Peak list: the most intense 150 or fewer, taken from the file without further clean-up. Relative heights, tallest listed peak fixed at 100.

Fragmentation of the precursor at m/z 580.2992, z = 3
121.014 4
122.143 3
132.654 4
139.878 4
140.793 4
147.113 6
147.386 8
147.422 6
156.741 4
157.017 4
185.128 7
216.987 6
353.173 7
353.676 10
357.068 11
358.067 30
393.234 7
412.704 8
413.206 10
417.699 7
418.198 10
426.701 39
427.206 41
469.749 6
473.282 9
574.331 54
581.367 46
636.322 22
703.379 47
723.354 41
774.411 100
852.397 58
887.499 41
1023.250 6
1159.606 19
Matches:
* RVHENSEIAETANIR - 99%
Calculated mass: 1737.8758 Da; Explained intensity: 70%; Bonds covered: 8 of 14; Precursor neutral mass: 1737.876 Da; Order not shown by the fragments: R1-H3, E4-N5, A12-R15
Fragment annotation: y4+ (473.282); y5+ (574.331); y6+ (703.379); y7+ (774.411); y8+ (887.499); b3+ (393.234); b5+ (636.322); b6+ (723.354); b7+ (852.397); b7++ (426.701); b6-H2O++ (353.173); b7-H2O++ (417.699); int(IA) (185.128); b7++ isotope (427.206)

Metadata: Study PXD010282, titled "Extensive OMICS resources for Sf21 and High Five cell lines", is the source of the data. Species in the dataset: Spodoptera frugiperda and Trichoplusia ni. Sample conditions: strain: High Five; material: cells; extract: tryptic peptides, high pH reversed-phase prefractionated; method: MaxQuant Andromeda peak list, HCD FTMS. Digestion: trypsin. Peaks come from MaxQuant's processed lists, in which most multiply charged fragments are given as 1+.